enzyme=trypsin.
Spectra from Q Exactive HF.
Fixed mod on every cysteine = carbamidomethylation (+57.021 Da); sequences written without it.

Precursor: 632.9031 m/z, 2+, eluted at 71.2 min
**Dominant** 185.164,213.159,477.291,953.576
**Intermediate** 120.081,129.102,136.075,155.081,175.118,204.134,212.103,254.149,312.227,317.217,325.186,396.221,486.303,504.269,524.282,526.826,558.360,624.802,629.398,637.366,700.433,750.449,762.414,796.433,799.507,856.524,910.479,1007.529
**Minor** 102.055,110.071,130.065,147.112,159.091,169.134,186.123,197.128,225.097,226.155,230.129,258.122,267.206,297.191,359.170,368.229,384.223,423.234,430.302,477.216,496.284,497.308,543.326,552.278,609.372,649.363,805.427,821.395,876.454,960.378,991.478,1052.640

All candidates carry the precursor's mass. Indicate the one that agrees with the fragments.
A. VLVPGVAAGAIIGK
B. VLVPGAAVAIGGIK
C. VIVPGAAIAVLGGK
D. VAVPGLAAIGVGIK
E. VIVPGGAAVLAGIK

A fits best. The counts of b and y ions that match are 15 for A, 11 for B, 10 for C, 2 for D and 10 for E.

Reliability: 99%
Explained peaks: 129.102 -> y1-H2O, 147.112 -> y1, 155.081 -> int PG, 169.134 -> int VP-CO, 185.164 -> a2, 186.123 -> y2-H2O, 197.128 -> int VP, 204.134 -> y2, 213.159 -> b2, 254.149 -> int VPG, 312.227 -> b3, 317.217 -> y3, 325.186 -> int PGVA, 396.221 -> int PGVAA, 430.302 -> y4, 477.291 -> y11++, 526.826 -> y12++, 558.360 -> y6, 629.398 -> y7, 700.433 -> y8, 799.507 -> y9, 856.524 -> y10, 953.576 -> y11, 1052.640 -> y12